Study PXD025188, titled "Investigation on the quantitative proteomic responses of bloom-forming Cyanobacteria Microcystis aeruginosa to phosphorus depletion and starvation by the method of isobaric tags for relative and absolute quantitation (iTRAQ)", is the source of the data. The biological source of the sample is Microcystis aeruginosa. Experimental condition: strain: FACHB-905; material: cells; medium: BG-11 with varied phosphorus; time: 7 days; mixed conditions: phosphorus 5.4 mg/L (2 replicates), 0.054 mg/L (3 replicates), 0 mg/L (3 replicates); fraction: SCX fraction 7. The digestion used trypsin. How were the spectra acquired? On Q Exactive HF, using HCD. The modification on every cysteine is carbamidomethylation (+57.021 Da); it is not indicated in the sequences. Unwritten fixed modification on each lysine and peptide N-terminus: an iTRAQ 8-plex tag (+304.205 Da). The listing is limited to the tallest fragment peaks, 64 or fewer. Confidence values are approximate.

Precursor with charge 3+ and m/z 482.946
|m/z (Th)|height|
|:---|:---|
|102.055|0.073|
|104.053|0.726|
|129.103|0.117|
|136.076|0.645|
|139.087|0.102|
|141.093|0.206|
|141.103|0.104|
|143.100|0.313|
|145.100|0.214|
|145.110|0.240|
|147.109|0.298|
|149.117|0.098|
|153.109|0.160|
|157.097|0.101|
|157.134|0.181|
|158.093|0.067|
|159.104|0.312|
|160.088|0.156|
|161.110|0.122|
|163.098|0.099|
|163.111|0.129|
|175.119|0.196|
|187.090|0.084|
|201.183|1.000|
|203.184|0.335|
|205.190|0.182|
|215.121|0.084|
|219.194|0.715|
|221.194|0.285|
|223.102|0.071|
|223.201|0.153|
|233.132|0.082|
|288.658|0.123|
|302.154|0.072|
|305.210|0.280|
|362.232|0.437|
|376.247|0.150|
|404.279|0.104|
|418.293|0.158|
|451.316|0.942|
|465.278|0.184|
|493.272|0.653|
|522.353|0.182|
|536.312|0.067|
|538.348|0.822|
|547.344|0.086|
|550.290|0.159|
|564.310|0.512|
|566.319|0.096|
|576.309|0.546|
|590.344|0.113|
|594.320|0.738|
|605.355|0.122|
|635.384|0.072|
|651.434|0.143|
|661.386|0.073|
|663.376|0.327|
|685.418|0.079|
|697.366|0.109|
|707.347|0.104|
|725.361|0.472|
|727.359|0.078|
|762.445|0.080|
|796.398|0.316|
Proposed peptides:
1) GMTMAISK (prob. 0.99)
Modifications: only the fixed ones
Chemical formula: C48[13C]14H111N15[15N]2O17S2
Calculated mass: 1445.8196 Da
Cleavages seen: 7 of 7
Protein: Threonine synthase (thrC, B0JJ51)
Location: 83-90
Observed mass: 1445.816 Da
Peak assignments:
104.053 → Imm-M
305.210 → cleaved tag
362.232 → b(1)
451.316 → y(1)
465.278 → a(2)
493.272 → b(2)
538.348 → y(2)
576.309 → b(3)-H2O
594.320 → b(3)
651.434 → y(3)
697.366 → a(4)
707.347 → b(4)-H2O
725.361 → b(4)
796.398 → b(5)